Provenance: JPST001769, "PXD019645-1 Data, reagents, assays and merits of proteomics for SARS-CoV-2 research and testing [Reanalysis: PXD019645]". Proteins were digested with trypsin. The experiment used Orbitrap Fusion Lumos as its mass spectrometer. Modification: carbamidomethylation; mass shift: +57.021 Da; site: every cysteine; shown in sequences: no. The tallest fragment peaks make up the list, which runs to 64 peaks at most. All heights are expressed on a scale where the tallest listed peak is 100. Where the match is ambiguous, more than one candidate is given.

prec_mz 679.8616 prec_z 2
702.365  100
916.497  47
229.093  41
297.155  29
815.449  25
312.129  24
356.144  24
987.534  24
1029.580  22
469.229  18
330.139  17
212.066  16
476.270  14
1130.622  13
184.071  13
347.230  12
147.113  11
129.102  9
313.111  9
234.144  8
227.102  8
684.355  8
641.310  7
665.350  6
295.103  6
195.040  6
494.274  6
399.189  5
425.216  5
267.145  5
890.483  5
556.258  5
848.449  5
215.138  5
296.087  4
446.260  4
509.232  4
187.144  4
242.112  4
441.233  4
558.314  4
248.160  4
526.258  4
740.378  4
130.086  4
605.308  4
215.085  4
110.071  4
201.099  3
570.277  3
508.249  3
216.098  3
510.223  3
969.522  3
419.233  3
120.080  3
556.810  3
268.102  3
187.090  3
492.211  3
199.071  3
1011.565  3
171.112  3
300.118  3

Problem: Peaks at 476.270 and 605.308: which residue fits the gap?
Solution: The distance between the peaks is 129.038, which fits the residue mass of glutamate (E), 129.043.

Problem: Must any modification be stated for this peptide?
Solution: None.

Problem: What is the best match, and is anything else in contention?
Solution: NNTLTLPEELSK - 99%

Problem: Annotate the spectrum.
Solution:
mz,ion
702.365,y6
916.497,y8
229.093,b2
815.449,y7
312.129,b3-H2O
356.144,int(PEE)
1029.580,y9
469.229,int(LPEE)
330.139,b3
212.066,b2-NH3
476.270,y4
1130.622,y10
347.230,y3
147.113,y1
129.102,y1-H2O
313.111,b3-NH3
234.144,y2
227.102,int(PE)
684.355,y6-H2O
425.216,b4-H2O
556.258,int(PEELS)
215.138,int(TL)
187.144,int(TL-CO)
441.233,int(TLPE)
526.258,b5-H2O
130.086,y1-NH3
605.308,y5
201.099,a2
216.098,int(NT)
556.810,y10-H2O^2
1011.565,y9-H2O

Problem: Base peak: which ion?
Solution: Ion: y6. m/z: 702.365. Corresponds to the last 6 residues (PEELSK), charge 1+.

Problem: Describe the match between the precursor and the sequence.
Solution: Expected m/z 679.8617; deviation -0.2 ppm.

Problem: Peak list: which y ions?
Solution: y1, y2, y3, y4, y5, y6, y7, y8, y9 and y10.